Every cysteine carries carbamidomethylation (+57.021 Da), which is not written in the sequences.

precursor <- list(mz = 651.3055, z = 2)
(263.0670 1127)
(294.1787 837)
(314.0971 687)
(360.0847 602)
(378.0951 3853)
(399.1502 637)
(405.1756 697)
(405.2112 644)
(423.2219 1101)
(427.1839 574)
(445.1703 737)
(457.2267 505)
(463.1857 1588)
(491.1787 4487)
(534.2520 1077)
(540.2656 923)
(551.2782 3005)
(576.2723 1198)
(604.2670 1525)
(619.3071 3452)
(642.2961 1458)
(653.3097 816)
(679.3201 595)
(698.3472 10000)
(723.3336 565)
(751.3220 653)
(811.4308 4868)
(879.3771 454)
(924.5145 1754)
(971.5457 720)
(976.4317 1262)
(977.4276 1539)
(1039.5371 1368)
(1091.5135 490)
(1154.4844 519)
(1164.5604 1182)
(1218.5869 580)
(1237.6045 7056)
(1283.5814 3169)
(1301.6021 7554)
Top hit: M(+15.99)DDLIFQEFK
Probability: 0.99
Formula: C59H88N12O19S | Theoretical neutral mass: 1300.6009 Da | Precursor mass error: -3.4 ppm | Cleavages seen: 7 of 9 | Taxon: Akkermansia muciniphila | Order not fixed by the main ion series: M1-D2, F9-K10
Annotation: 263.07 [b2], 294.18 [y2], 314.10 [b3-CH4SO], 360.08 [b3-H2O], 378.10 [b3], 405.18 [internal-FQE], 405.21 [y3-H2O], 423.22 [y3], 457.23 [internal-DDLI], 463.19 [a4], 491.18 [b4], 534.25 [y4-NH3], 540.27 [b5-CH4SO], 551.28 [y4], 604.27 [b5], 619.31 [precursor-CH4SO²⁺], 642.30 [precursor-H2O²⁺], 698.35 [y5], 723.33 [a6], 751.32 [b6], 811.43 [y6], 879.38 [b7], 924.51 [y7], 1039.54 [y8], 1301.60 [precursor]

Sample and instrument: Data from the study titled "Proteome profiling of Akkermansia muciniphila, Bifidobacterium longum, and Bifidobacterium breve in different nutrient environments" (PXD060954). Sample organism: Akkermansia muciniphila ATCC BAA-835. Recorded for this sample: strain: ATCC BAA-835; treatment: monoculture; medium: BHI base medium; material: cell pellet; time: 24 h. The peptides result from digestion with trypsin. Data acquired on timsTOF Pro.